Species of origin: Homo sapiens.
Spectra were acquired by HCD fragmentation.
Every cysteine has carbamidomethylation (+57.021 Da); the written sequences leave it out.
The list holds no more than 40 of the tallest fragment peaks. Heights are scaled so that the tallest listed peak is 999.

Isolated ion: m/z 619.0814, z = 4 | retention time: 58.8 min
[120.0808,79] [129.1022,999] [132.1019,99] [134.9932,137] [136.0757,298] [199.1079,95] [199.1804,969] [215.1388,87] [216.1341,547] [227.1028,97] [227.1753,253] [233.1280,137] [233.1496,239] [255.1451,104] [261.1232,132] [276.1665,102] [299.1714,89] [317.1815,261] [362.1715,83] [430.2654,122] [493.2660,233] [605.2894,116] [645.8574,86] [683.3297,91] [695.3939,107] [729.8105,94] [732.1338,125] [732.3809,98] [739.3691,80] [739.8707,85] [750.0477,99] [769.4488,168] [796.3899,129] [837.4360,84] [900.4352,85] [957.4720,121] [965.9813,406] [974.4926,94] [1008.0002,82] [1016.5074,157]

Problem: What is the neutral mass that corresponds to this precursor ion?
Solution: 2472.296 Da, from (m/z − 1.00728) × 4.

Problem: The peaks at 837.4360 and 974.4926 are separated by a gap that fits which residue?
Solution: The peaks are 137.0566 apart, matching histidine (H) with residue mass 137.0589.

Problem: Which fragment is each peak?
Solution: 132.1019 -> y1; 233.1496 -> y2; 493.2660 -> y4; 837.4360 -> y7; 974.4926 -> y8; 739.3691 -> y12^2; 796.3899 -> y13^2; 965.9813 -> y16^2; 1016.5074 -> y17^2; 227.1753 -> b2; 769.4488 -> b7; 215.1388 -> y2-H2O; 957.4720 -> y8-NH3; 1008.0002 -> y17-NH3^2; 199.1804 -> a2; 199.1079 -> internal TP; 216.1341 -> internal SK; 227.1028 -> internal PE; 233.1280 -> internal PY-CO; 261.1232 -> internal PY; 299.1714 -> internal SKT-H2O; 317.1815 -> internal SKT; 362.1715 -> internal TPY; 430.2654 -> internal LSKT; 120.0808 -> F immonium; 136.0757 -> Y immonium; 739.8707 -> y12^2+i

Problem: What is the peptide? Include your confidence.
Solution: LLSKTPELNLDQFHDKTPYTI
P(correct): 99%
Could also be: -

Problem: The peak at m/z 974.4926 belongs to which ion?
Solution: The ion at m/z 974.4926 is y8, corresponding to the last 8 residues (HDKTPYTI), charge 1+.

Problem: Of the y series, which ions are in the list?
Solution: y1, y2, y4, y7, y8, y12, y13, y16 and y17.

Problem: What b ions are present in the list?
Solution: b2 and b7.

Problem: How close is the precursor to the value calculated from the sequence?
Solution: Theoretical m/z 619.0798; mass error +2.6 ppm.